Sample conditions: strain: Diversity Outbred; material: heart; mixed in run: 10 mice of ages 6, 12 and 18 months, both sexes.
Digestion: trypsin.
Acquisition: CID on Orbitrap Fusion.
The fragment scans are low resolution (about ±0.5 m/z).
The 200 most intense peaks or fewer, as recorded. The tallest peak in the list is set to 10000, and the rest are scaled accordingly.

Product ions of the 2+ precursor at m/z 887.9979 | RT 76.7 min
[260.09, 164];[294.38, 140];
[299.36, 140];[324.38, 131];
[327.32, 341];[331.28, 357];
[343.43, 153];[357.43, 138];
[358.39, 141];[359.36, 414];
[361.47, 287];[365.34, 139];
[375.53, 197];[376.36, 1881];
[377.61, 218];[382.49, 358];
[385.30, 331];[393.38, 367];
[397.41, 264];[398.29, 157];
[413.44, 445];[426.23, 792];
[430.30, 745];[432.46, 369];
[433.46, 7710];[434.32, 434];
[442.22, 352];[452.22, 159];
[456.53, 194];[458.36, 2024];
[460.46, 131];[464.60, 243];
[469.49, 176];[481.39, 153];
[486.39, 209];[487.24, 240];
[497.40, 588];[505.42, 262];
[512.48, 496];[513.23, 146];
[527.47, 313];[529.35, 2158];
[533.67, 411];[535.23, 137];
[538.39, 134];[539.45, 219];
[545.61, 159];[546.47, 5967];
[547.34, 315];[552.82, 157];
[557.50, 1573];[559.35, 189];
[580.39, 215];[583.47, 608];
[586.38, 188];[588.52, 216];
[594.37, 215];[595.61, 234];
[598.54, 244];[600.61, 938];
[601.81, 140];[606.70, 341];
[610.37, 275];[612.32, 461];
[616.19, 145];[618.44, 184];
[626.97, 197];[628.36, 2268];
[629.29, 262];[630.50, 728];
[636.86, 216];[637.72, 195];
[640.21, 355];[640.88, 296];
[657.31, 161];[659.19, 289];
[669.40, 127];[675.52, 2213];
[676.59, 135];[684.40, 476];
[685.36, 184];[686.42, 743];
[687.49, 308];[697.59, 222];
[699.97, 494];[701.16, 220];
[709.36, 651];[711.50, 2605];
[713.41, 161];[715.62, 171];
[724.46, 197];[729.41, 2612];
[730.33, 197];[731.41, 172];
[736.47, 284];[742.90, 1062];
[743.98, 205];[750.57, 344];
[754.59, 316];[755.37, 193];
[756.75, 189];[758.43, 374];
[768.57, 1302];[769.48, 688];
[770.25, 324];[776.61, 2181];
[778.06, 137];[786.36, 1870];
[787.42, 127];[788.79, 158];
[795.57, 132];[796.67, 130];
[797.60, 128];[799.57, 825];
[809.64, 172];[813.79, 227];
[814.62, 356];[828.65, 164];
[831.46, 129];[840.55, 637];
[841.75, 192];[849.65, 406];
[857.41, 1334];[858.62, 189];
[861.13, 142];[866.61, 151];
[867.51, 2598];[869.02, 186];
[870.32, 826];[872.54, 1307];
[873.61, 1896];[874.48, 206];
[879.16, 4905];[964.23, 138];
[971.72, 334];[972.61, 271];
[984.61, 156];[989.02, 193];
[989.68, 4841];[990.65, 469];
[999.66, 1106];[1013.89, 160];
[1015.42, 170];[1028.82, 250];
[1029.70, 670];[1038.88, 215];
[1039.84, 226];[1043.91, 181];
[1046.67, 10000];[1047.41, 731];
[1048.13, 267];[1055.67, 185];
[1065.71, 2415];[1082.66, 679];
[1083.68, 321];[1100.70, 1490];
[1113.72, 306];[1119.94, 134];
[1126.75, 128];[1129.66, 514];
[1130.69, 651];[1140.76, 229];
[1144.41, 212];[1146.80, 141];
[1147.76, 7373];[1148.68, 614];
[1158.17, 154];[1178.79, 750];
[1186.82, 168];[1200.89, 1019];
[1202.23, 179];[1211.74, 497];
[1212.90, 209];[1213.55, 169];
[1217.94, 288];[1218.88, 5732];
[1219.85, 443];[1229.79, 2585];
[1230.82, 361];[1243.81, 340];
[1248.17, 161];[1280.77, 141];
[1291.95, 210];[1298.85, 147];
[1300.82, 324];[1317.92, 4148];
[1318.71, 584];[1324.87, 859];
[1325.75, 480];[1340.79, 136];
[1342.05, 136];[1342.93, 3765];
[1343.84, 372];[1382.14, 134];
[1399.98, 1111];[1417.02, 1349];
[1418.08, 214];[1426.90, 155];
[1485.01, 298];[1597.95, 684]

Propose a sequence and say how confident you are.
{"AMGVVVATGVNTEIGK[TMT6plex]": 0.99}

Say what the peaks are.
* 331.28 = a4
* 376.36 = y1
* 430.30 = a5
* 433.46 = y2
* 434.32 = y2 iso1
* 458.36 = b5
* 529.35 = a6
* 539.45 = b6-H2O
* 546.47 = y3
* 547.34 = y3 iso1
* 557.50 = b6
* 600.61 = a7
* 628.36 = b7
* 629.29 = b7 iso1
* 675.52 = y4
* 676.59 = y4 iso1
* 711.50 = b8-H2O
* 729.41 = b8
* 730.33 = b8 iso1
* 768.57 = b9-H2O
* 769.48 = b9-H2O iso1
* 776.61 = y5
* 867.51 = b10-H2O
* 872.54 = y6-H2O
* 873.61 = y6-NH3
* 874.48 = y6-NH3 iso1
* 879.16 = precursor-H2O^2+
* 989.68 = y7
* 990.65 = y7 iso1
* 999.66 = b11
* 1029.70 = y8-NH3
* 1046.67 = y8
* 1082.66 = b12-H2O
* 1100.70 = b12
* 1129.66 = y9-H2O
* 1130.69 = y9-NH3
* 1147.76 = y9
* 1148.68 = y9 iso1
* 1200.89 = y10-H2O
* 1211.74 = b13-H2O
* 1212.90 = b13-H2O iso1
* 1218.88 = y10
* 1219.85 = y10 iso1
* 1229.79 = b13
* 1230.82 = b13 iso1
* 1300.82 = y11-NH3
* 1317.92 = y11
* 1324.87 = b14-H2O
* 1342.93 = b14
* 1343.84 = b14 iso1
* 1399.98 = b15 or y12-NH3
* 1417.02 = y12
* 1418.08 = y12 iso1

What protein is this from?
Sarcoplasmic/endoplasmic reticulum calcium ATPase 2 (Atp2a2, O55143), residues 219 to 234.

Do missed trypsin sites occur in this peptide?
No site was missed.

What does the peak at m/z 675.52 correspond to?
The peak at m/z 675.52 belongs to y4, i.e. the last 4 residues (EIGK), charge 1+.